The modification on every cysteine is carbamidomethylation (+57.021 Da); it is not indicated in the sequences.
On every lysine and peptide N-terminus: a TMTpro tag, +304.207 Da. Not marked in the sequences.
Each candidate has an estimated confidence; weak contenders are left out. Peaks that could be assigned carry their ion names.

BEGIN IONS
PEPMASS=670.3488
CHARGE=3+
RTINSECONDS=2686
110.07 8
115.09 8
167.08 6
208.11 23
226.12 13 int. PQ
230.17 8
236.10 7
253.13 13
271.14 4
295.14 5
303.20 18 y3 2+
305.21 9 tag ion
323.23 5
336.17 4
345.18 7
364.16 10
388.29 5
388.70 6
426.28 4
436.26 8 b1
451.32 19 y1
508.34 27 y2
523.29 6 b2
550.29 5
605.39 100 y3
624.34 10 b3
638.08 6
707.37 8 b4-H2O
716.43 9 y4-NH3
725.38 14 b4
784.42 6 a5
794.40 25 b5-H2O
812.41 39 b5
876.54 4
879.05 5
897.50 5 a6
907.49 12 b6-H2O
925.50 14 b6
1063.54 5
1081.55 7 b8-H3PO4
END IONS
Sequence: MSTTSISS(ph)PQPGK
Reliability: 90%
Runners-up: MSTTSIS(ph)SPQPGK, 10%
Same sequence; the site is what is uncertain.
Mods: phosphorylation on S8
Calculated mass: 2008.0197 Da
Precursor error: +2.4 ppm
Bonds covered: 9 of 12
Cleavage: one end was not made by the enzyme
Order not fixed by the main ion series: S7-Q10

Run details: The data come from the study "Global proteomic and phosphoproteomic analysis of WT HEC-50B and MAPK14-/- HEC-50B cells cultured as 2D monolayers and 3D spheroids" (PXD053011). Sample: Homo sapiens. Sample details: strain: HEC-50B; material: cells; time: 12 days culture; extract: phosphopeptides (Fe-NTA enrichment); mixed conditions: wild type and MAPK14 knockout, 2D monolayer and 3D spheroid; fraction: 2. Digestion was done with trypsin. Mass spectrometer Orbitrap Exploris 480, fragmentation HCD.